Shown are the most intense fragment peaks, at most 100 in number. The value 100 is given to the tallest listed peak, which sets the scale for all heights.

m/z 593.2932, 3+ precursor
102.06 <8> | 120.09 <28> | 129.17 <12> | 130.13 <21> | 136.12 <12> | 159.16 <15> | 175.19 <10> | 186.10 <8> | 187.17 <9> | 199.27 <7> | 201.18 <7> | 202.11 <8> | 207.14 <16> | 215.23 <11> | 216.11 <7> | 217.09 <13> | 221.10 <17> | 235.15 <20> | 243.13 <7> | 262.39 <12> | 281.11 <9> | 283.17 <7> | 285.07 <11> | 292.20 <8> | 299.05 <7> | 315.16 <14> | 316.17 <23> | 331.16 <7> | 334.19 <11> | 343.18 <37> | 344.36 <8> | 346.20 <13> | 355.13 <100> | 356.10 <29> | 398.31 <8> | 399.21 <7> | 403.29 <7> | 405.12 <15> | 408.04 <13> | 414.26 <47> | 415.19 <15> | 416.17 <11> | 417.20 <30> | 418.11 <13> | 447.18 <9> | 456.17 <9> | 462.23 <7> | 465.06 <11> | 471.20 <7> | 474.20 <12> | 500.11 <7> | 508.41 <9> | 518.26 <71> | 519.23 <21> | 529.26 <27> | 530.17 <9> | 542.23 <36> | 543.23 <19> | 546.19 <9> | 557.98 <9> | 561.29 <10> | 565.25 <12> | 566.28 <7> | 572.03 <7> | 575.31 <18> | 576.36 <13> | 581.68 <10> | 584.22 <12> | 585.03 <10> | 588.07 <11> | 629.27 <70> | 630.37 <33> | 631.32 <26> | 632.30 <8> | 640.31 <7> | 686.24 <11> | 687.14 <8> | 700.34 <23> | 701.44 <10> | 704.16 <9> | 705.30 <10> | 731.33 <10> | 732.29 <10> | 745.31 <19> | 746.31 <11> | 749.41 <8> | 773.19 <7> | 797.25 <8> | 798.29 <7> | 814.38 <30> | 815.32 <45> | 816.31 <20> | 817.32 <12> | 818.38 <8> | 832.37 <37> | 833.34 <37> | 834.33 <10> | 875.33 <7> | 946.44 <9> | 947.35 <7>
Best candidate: K[+57.0215]EAC[+57.0215]WTISNITAGNR
How sure: 0.60
Close rivals: [+57.0215]-KEAC[+57.0215]WTISNITAGNR, 0.20; KE[+57.0215]AC[+57.0215]WTISNITAGNR, 0.05
Same sequence; the site is what is uncertain.
Observed mass: 1776.858 Da
Matched peaks for the first candidate: y1 = 175.19; y3 = 346.20; y4 = 417.20; y5 = 518.26; y8 = 832.37; b2 = 315.16; b4 = 546.19; b6 = 833.34; b7 = 946.44; b7(2+) = 474.20; b6-H2O = 815.32; b5 or y13(2+) = 732.29; y7 or b13(2+) = 745.31; immonium W = 159.16; y5 iso1 = 519.23; b6 iso1 = 834.33; b7 iso1 = 947.35

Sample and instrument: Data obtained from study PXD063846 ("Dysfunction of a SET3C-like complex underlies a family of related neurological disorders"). The sample was prepared from Mus musculus. Recorded for this sample: material: cells; treatment: bait: wild-type EGFP-ANKRD11. Peptides were generated by digestion with trypsin. For these spectra the fragmentation method was HCD. Fragment tolerance: 0.5 m/z.